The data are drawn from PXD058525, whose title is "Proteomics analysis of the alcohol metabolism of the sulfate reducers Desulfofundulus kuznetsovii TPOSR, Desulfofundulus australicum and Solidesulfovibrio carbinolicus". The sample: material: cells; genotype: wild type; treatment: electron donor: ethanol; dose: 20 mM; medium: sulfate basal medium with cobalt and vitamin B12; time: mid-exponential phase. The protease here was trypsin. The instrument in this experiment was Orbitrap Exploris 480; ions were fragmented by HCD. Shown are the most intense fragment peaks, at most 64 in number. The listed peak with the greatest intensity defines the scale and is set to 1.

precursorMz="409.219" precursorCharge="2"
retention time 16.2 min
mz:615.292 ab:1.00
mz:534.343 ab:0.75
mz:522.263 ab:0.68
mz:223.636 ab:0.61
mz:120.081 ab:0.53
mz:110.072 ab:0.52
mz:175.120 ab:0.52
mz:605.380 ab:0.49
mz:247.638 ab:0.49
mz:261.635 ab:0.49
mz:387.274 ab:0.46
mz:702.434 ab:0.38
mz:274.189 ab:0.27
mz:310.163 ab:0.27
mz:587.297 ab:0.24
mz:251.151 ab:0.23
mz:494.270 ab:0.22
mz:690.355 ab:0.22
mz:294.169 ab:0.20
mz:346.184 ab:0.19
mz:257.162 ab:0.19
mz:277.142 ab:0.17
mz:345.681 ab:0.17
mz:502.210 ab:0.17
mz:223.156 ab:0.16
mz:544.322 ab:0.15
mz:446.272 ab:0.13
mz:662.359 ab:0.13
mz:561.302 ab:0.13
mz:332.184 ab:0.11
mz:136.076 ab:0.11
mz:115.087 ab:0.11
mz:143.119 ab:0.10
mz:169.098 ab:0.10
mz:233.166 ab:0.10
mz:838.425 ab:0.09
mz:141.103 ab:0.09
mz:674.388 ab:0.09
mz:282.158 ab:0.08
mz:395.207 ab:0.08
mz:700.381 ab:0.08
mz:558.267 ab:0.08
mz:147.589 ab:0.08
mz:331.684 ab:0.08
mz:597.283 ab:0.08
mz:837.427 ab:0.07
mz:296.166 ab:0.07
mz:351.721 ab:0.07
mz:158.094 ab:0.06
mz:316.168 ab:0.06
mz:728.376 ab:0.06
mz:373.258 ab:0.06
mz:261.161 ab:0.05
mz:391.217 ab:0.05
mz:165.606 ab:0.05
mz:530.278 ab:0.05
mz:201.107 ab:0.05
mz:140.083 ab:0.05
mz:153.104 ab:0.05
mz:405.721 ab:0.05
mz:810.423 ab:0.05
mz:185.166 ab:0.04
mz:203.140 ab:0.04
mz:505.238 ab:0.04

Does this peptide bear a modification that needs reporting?
Negative.

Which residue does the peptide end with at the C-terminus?
Alanine (A).

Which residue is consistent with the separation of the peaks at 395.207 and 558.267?
The observed gap, 163.060, agrees with the residue mass of tyrosine (Y), 163.063.

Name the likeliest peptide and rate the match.
HISGYGIA (90%)

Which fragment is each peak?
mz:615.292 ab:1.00 [b6]
mz:534.343 ab:0.75 [?]
mz:522.263 ab:0.68 [?]
mz:223.636 ab:0.61 [?]
mz:120.081 ab:0.53 [?]
mz:110.072 ab:0.52 [H immonium]
mz:175.120 ab:0.52 [?]
mz:605.380 ab:0.49 [?]
mz:247.638 ab:0.49 [?]
mz:261.635 ab:0.49 [?]
mz:387.274 ab:0.46 [?]
mz:702.434 ab:0.38 [?]
mz:274.189 ab:0.27 [?]
mz:310.163 ab:0.27 [?]
mz:587.297 ab:0.24 [a6]
mz:251.151 ab:0.23 [b2]
mz:494.270 ab:0.22 [?]
mz:690.355 ab:0.22 [?]
mz:294.169 ab:0.20 [?]
mz:346.184 ab:0.19 [?]
mz:257.162 ab:0.19 [?]
mz:277.142 ab:0.17 [?]
mz:345.681 ab:0.17 [?]
mz:502.210 ab:0.17 [?]
mz:223.156 ab:0.16 [a2]
mz:544.322 ab:0.15 [?]
mz:446.272 ab:0.13 [?]
mz:662.359 ab:0.13 [y7-H2O]
mz:561.302 ab:0.13 [?]
mz:332.184 ab:0.11 [?]
mz:136.076 ab:0.11 [Y immonium]
mz:115.087 ab:0.11 [?]
mz:143.119 ab:0.10 [?]
mz:169.098 ab:0.10 [?]
mz:233.166 ab:0.10 [?]
mz:838.425 ab:0.09 [?]
mz:141.103 ab:0.09 [?]
mz:674.388 ab:0.09 [?]
mz:282.158 ab:0.08 [?]
mz:395.207 ab:0.08 [b4]
mz:700.381 ab:0.08 [a7]
mz:558.267 ab:0.08 [b5]
mz:147.589 ab:0.08 [?]
mz:331.684 ab:0.08 [?]
mz:597.283 ab:0.08 [b6-H2O]
mz:837.427 ab:0.07 [?]
mz:296.166 ab:0.07 [?]
mz:351.721 ab:0.07 [?]
mz:158.094 ab:0.06 [?]
mz:316.168 ab:0.06 [?]
mz:728.376 ab:0.06 [b7]
mz:373.258 ab:0.06 [?]
mz:261.161 ab:0.05 [?]
mz:391.217 ab:0.05 [?]
mz:165.606 ab:0.05 [?]
mz:530.278 ab:0.05 [a5]
mz:201.107 ab:0.05 [?]
mz:140.083 ab:0.05 [?]
mz:153.104 ab:0.05 [?]
mz:405.721 ab:0.05 [?]
mz:810.423 ab:0.05 [?]
mz:185.166 ab:0.04 [?]
mz:203.140 ab:0.04 [y2]
mz:505.238 ab:0.04 [?]
Likely interfering peptide: HRPMPAFIVR, 3+, precursor 408.57. Ions: y1 175.120, y2 274.189, b2 294.169, y3 387.274, b4 522.263, y4 534.343, y5 605.380, b6 690.355, y6 702.434, b7 837.427